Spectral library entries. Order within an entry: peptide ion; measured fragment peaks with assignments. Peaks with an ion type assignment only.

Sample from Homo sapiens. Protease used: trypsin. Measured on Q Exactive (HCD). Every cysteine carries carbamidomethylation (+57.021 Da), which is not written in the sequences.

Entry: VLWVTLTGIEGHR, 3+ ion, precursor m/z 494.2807
110.071 53 Imm-H
159.091 97 Imm-W
173.127 17 int. VT-CO
175.118 41 y1
183.112 15 int. VT-H2O
185.164 100 a2
187.143 53 int. TL-CO
201.122 21 int. VT
213.159 30 b2
215.138 29 int. TL
258.159 80 int. WV-CO
286.154 25 int. WV
369.196 55 y3
498.239 48 y4
668.344 72 y6
769.390 94 y7
882.475 36 y8
983.521 97 y9
P(correct): 0.99

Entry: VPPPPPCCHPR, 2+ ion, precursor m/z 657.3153
110.071 7 Imm-H
133.042 7 Imm-C(cam)
167.117 9 int. PP-CO
169.133 46 a2
175.119 15 y1
195.112 21 int. PP
197.128 30 b2
272.170 6 y2
294.181 6 b3
413.675 19 y6++
462.201 60 y7++
510.728 57 y8++
559.253 47 y9++
607.780 21 y10++
826.338 22 y6
923.394 32 y7
1020.445 56 y8
1117.500 100 y9
P(correct): 0.99

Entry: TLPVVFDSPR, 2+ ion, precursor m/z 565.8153
86.097 100 Imm-L/I
120.081 69 Imm-F
175.118 27 y1
187.144 81 a2
197.128 70 b2-H2O
215.138 21 b2
255.145 9 y2-NH3
296.195 13 int. PVV
359.203 35 y3
458.745 9 y8++
474.227 11 y4
621.297 38 y5
720.365 70 y6
819.432 22 y7
916.486 37 y8
P(correct): 0.99

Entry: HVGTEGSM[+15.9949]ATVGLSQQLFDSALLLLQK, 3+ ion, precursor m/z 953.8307
216.096 24 int. SQ
242.148 23 int. QL
258.143 29 y2-NH3
275.169 21 y2
344.153 23 int. SQQ
388.252 54 y3
485.205 22 b10-H2O++
494.213 22 b10++
501.336 55 y4
572.252 29 b12++
614.420 22 y5
798.538 21 y7
800.370 24 b16++
885.573 27 y8
886.383 25 b9
969.390 29 b10-H2O
987.408 31 b10
1000.600 58 y9
1086.473 53 b11
1143.497 68 b12
1147.664 100 y10
1256.581 49 b13
1260.761 48 y11
P(correct): 0.90